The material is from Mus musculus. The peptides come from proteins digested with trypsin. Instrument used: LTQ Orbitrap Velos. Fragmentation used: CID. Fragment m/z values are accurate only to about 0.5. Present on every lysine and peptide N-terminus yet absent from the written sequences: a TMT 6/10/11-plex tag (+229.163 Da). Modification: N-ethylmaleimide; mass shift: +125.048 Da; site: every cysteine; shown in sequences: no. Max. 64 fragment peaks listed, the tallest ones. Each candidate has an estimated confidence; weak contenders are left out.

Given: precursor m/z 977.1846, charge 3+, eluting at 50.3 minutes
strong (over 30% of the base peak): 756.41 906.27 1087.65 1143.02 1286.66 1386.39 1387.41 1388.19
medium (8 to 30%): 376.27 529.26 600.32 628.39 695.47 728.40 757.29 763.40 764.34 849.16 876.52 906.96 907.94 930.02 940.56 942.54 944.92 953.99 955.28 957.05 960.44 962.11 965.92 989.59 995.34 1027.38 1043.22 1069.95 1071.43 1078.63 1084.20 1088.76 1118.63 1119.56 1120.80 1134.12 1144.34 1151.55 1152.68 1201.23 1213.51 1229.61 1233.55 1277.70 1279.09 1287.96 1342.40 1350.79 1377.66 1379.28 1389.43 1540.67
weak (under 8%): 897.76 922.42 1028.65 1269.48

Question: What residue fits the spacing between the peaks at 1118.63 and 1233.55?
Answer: Subtraction gives 114.92, which matches the residue mass of aspartate (D) (115.03).

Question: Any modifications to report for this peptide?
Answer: The answer is no.

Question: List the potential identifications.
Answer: QNGVQPSMPTAAERDEILGAMQK - 0.99

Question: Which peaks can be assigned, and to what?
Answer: y1 at 376.27; y5 at 763.40; y6 at 876.52; y7 at 989.59; y8 at 1118.63; y9 at 1233.55; y10(2+) at 695.47; y15(2+) at 930.02; y18(2+) at 1087.65; y20(2+) at 1201.23; y21(2+) at 1229.61; y22(2+) at 1286.66; b3 at 529.26; b4 at 628.39; b5 at 756.41; b7 at 940.56; b8 at 1071.43; b13 at 1540.67; b14(2+) at 849.16; b15(2+) at 906.27; b17(2+) at 1027.38; b18(2+) at 1084.20; b21(2+) at 1213.51; b7-H2O at 922.42; b16-H2O(2+) at 962.11; a4 at 600.32; a5 at 728.40; y19(2+) or b9-NH3 at 1151.55; b22(2+) or y22-H2O(2+) at 1277.70; b5 iso1 at 757.29; y5 iso1 at 764.34; y8 iso1 at 1119.56

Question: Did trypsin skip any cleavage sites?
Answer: Yes, 1: after R14.